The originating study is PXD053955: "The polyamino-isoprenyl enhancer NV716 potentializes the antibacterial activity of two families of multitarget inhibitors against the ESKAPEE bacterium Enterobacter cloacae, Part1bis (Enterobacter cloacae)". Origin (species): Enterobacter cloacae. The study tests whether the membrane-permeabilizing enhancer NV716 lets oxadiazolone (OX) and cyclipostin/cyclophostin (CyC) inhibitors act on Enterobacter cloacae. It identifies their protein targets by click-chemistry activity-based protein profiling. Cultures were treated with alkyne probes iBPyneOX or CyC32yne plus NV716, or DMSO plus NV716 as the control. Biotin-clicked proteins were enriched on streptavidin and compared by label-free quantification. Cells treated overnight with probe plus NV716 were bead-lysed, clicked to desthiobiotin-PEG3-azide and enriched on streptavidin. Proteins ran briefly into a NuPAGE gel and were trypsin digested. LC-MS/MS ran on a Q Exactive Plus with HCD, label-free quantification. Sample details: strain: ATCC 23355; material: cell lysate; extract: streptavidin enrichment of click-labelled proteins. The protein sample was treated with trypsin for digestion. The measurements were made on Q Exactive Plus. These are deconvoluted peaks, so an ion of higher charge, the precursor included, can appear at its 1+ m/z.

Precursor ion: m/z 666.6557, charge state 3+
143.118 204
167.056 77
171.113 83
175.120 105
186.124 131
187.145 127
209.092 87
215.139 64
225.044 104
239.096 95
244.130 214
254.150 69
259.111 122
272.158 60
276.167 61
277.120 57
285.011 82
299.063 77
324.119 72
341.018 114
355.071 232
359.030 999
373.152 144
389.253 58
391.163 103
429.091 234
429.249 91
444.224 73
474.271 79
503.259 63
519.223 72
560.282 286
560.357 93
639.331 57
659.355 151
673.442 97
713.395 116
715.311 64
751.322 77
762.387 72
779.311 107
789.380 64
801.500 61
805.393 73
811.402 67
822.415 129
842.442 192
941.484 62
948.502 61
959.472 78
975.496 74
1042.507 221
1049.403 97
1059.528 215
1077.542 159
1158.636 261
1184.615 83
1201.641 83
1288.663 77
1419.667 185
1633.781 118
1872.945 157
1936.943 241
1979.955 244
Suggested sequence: QPDAM(+15.99)THPDGMQIK(+43.01)ITR
Certainty: 0.35
Next best: nothing close
Annotated peaks: y1 at 175.120, y3-H2O(2+) at 186.124, b2-NH3 at 209.092, y2 at 276.167, b3-NH3 at 324.119, y3 at 389.253, y4 at 560.357, y5 at 673.442, b7-H2O at 779.311, y6 at 801.500, b10-NH3 at 1049.403, y10-NH3 at 1184.615, y10 at 1201.641